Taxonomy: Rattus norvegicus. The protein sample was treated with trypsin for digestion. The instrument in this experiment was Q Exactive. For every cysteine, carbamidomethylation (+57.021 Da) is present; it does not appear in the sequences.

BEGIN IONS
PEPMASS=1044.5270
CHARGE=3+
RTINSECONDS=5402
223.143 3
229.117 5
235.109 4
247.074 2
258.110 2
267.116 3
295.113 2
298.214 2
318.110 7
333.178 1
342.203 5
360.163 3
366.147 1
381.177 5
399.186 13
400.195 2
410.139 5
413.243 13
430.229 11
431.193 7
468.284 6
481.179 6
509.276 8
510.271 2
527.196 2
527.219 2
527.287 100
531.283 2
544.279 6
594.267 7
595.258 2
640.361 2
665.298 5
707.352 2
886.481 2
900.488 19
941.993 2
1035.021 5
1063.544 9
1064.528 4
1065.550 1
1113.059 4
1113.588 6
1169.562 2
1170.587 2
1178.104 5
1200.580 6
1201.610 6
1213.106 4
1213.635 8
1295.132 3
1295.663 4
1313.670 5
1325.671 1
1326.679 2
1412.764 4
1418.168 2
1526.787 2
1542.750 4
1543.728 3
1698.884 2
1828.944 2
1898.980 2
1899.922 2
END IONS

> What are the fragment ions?
333.178 (y3 +GEK), 430.229 (y4 +P), 527.287 (y5 +P), 640.361 (y6 +I), 900.488 (y8 +PY), 1063.544 (y9 +Y), 1313.670 (y11 +LH), 1412.764 (y12 +V), 941.993 (y16++), 1113.059 (y20++), 1213.106 (y22++ +AE), 298.214 (b3 +ALI), 413.243 (b4 +D), 544.279 (b5 +M), 707.352 (b6 +Y), 1035.021 (b19++), 509.276 (y5-H2O), 1295.663 (y11-H2O), 229.117 (internal ID), 235.109 (internal YA), 247.074 (internal DM), 258.110 (internal AEG), 267.116 (internal MY-CO), 295.113 (internal MY), 342.203 (internal LID), 366.147 (internal MYA), 381.177 (internal PPGE), 410.139 (internal DMY), 481.179 (internal DMYA)

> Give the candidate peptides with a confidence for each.
#1 ALIDMYAEGVADLDEIVLHYPYIPPGEK | 99%